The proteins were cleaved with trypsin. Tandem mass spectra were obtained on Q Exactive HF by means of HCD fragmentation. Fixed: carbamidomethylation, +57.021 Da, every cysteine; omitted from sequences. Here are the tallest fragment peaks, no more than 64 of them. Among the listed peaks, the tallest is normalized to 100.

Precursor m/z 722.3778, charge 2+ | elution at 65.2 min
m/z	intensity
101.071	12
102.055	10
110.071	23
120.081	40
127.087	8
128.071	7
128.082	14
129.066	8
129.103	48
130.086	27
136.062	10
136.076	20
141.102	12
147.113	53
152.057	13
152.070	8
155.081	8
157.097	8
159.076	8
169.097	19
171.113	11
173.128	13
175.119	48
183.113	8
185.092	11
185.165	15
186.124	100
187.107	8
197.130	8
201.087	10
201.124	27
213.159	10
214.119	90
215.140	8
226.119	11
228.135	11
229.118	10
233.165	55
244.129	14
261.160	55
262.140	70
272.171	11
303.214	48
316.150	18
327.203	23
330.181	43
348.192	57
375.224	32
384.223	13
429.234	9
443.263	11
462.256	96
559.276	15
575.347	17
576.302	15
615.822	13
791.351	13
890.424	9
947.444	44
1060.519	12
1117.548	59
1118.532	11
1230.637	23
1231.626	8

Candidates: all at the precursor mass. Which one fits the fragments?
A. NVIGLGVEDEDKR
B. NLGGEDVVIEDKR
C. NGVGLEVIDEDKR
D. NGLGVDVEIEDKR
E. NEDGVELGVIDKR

Choice A (NVIGLGVEDEDKR).

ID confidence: confident
Matched peaks:
ion	m/z
imm E	102.055
y1	175.119
a2	186.124
b2	214.119
int GLG	228.135
y2	303.214
b3	327.203
b4	384.223
y10++	559.276
y11++	615.822
y6	791.351
y7	890.424
y8	947.444
y9	1060.519
y10	1117.548
y11	1230.637